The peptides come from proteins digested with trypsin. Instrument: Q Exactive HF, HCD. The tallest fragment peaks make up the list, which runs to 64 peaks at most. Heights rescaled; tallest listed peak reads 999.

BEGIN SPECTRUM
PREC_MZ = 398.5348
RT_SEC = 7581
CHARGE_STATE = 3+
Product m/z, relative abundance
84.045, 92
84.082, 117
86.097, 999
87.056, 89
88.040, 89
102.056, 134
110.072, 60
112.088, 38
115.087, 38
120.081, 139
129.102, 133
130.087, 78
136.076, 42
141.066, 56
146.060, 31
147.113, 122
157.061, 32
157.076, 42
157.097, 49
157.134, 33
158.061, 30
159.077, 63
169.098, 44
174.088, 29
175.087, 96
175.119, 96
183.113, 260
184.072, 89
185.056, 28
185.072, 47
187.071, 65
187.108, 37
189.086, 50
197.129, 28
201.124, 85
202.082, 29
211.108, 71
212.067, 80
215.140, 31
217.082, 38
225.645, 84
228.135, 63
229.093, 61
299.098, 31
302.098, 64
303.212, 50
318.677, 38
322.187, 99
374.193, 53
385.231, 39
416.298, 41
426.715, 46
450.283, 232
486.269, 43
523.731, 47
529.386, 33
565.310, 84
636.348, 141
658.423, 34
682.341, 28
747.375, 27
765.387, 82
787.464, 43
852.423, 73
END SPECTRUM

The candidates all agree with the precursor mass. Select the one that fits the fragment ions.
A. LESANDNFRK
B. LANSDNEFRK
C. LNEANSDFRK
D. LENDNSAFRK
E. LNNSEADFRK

E
b and y ions that find a matching peak: 4 for A, 4 for B, 6 for C, 4 for D and 11 for E.

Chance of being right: 99%
What each peak is:
immonium E-H2O	84.045
immonium K-NH3	84.082
immonium L/I	86.097
immonium N	87.056
immonium D	88.040
immonium E	102.056
immonium R-NH3	112.088
immonium F	120.081
y1-H2O	129.102
y1-NH3	130.087
y1	147.113
int AD-CO	159.077
int NS-CO	174.088
int NS-H2O	184.072
int AD	187.071
int SE-CO	189.086
int NS	202.082
b2-NH3	211.108
int SE	217.082
y3++	225.645
b2	228.135
int NN	229.093
y2	303.212
y5++	318.677
y6-H2O++	374.193
y7++	426.715
y3	450.283
y4	565.310
y5	636.348
y6-H2O	747.375
y6	765.387
y7	852.423